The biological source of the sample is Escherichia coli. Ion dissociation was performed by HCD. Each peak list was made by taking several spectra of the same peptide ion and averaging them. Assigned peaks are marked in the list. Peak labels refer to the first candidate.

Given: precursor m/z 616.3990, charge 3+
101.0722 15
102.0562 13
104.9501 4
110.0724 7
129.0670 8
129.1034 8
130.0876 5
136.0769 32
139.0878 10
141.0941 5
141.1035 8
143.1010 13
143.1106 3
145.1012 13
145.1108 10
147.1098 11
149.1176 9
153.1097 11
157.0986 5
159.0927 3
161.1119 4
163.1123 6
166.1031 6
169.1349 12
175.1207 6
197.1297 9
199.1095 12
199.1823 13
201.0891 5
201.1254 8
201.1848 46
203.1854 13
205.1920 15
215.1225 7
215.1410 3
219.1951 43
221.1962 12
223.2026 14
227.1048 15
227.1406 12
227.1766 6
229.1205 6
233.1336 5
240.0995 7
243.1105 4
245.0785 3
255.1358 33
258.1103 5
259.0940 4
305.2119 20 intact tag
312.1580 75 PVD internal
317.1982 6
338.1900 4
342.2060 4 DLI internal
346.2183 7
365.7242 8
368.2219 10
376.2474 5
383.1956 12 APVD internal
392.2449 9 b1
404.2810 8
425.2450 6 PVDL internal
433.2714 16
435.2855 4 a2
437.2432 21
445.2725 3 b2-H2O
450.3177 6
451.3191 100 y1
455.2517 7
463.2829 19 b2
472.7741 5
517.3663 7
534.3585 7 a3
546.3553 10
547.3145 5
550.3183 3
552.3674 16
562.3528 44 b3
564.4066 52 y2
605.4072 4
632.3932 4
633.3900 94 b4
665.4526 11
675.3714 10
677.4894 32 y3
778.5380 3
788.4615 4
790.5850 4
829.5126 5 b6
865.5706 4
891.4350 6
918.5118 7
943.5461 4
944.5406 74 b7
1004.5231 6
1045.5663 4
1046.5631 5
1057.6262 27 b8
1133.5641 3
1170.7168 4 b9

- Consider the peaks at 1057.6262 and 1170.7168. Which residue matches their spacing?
  The gap equals 113.0906 and corresponds to leucine or isoleucine (L/I), which has a residue mass of 113.0841.

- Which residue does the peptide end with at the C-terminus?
  K, that is, lysine.

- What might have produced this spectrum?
  - [+304.2054]-SAVAPVDLILLK[+304.2054]	0.99

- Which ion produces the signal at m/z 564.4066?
  m/z 564.4066 is identified as y2, representing the last 2 residues (LK), charge 1+.

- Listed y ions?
  y1, y2 and y3.

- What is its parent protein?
  Regulatory ATPase RavA (ravA, P31473), residues 270 to 281.